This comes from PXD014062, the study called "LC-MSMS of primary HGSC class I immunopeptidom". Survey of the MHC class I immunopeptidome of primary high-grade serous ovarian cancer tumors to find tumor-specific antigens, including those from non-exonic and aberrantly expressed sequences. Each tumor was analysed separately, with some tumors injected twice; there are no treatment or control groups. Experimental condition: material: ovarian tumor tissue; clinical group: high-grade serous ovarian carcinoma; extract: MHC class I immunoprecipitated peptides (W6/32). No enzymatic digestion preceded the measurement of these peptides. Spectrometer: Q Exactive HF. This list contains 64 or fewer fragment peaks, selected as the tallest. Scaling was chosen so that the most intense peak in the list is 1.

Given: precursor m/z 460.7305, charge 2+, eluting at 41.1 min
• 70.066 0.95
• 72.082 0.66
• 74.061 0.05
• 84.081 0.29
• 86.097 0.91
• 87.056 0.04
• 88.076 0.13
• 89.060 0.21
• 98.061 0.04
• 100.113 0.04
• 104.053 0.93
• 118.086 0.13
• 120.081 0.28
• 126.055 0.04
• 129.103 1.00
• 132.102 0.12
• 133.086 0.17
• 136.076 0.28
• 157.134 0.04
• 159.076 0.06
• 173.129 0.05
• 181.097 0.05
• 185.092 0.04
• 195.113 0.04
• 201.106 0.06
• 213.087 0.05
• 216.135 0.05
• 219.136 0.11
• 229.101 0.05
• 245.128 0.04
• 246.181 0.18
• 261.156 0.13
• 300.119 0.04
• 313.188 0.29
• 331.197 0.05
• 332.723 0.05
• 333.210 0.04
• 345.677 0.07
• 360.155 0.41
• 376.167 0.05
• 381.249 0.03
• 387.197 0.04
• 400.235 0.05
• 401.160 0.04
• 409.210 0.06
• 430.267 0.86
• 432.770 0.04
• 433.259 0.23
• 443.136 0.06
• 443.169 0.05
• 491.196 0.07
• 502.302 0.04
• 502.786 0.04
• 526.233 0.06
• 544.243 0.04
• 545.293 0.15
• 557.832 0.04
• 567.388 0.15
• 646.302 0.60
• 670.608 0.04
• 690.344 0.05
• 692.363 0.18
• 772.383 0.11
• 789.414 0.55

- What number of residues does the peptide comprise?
  It contains 8 residues.

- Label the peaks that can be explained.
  {"imm. P": 70.066, "imm. V": 72.082, "imm. K-NH3": 84.081, "imm. M": 104.053, "y1+": 118.086, "imm. F": 120.081, "PS internal": 185.092, "a2+": 201.106, "DP internal": 213.087, "SK internal": 216.135, "b2+": 229.101, "PF internal": 245.128, "y2+": 246.181, "DPS internal": 300.119, "PSK internal": 313.188, "y3+": 333.210, "PFD internal": 360.155, "b3+": 376.167, "y4+": 430.267, "b4+": 491.196, "PFDPS internal": 544.243, "y5+": 545.293, "y6+": 692.363, "y7-NH3+": 772.383, "y7+": 789.414}

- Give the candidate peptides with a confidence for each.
  MPFDPSKV
Posterior probability: 0.99
Close rivals: none close